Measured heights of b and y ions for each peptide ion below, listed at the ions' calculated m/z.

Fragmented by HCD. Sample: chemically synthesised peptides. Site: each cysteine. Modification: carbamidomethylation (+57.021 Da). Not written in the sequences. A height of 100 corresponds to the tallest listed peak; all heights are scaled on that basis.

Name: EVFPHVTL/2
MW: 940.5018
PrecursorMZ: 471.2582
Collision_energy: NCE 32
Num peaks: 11
132.102 54 y1
229.118 25 b2
233.150 29 y2
283.668 2 y5^2
332.218 2 y3
357.203 15 y6^2
469.277 63 y4
566.330 100 y5
610.298 5 b5
709.367 2 b6
713.398 42 y6

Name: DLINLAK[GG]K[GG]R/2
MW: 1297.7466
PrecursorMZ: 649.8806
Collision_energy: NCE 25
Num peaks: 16
175.119 19 y1
229.118 48 b2
342.202 27 b3
417.257 29 y2
422.262 7 y5^2
456.245 31 b4
479.283 42 y6^2
535.825 61 y7^2
569.329 22 b5
592.367 12 y8^2
659.395 47 y3
730.432 96 y4
843.516 39 y5
882.504 9 b7
957.559 100 y6
1070.643 8 y7

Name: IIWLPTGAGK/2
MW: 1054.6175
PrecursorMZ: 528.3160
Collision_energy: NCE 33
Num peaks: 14
147.113 3 y1
204.134 2 y2
227.175 14 b2
265.650 3 y6^2
275.171 2 y3
332.193 8 y4
413.255 8 b3
415.232 1 y8^2
433.241 5 y5
526.339 1 b4
530.293 100 y6
643.377 22 y7
829.457 45 y8
942.541 4 y9

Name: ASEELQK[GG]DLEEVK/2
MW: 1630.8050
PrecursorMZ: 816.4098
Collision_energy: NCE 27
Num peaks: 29
147.113 17 y1
159.076 3 b2
246.181 15 y2
288.119 5 b3
375.224 10 y3
417.162 19 b4
504.266 11 y4
530.246 12 b5
551.791 3 y8^2
608.333 10 y9^2
617.350 11 y5
629.302 1 b10^2
672.854 13 y10^2
693.823 2 b11^2
732.377 23 y6
737.375 13 y11^2
743.357 6 b12^2
780.891 11 y12^2
900.442 7 b7
974.515 100 y7
1015.469 5 b8
1102.574 29 y8
1128.553 4 b9
1215.658 20 y9
1257.596 5 b10
1344.701 8 y10
1386.638 6 b11
1473.743 2 y11
1485.707 7 b12

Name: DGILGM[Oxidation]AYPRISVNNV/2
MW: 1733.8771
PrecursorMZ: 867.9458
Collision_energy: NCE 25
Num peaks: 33
173.056 1 b2
232.129 13 y2
286.140 84 b3
346.172 21 y3
399.224 18 b4
445.241 5 y4
456.245 9 b5
532.273 7 y5
602.313 1 b11^2
603.281 12 b6
640.327 2 y11^2
645.357 2 y6
645.829 3 b12^2
668.838 5 y12^2
674.318 24 b7
725.380 21 y13^2
752.385 7 b14^2
781.922 2 y14^2
801.458 6 y7
809.406 19 b15^2
837.381 28 b8
898.510 100 y8
934.434 2 b9
1061.574 32 y9
1090.535 3 b10
1132.611 25 y10
1203.619 11 b11
1279.646 11 y11
1290.651 6 b12
1336.668 40 y12
1389.719 15 b13
1449.752 8 y13
1503.762 5 b14

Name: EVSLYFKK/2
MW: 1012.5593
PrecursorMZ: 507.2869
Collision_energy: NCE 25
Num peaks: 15
147.113 12 y1
229.118 26 b2
275.208 12 y2
316.150 4 b3
349.715 3 y5^2
393.231 28 y6^2
422.276 22 y3
429.234 3 b4
442.766 10 y7^2
585.340 46 y4
592.298 2 b5
698.424 15 y5
785.456 100 y6
867.461 5 b7
884.524 2 y7

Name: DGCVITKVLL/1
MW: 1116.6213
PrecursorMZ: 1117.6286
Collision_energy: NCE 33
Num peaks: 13
173.056 2 b2
245.186 3 y2
333.086 100 b3
432.155 98 b4
472.349 17 y4
545.239 45 b5
573.397 17 y5
646.286 32 b6
686.481 4 y6
774.381 12 b7
873.450 92 b8
986.534 22 b9
1002.602 1 y9

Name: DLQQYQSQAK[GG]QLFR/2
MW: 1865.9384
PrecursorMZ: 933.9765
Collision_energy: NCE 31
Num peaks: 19
175.119 27 y1
229.118 33 b2
322.187 30 y2
357.177 49 b3
435.271 31 y3
485.235 37 b4
546.301 5 y8^2
563.330 38 y4
648.299 23 b5
691.862 4 y10^2
776.357 7 b6
805.468 34 y5
819.921 4 y12^2
876.505 51 y6
1004.564 34 y7
1091.596 100 y8
1219.654 86 y9
1382.718 61 y10
1510.776 28 y11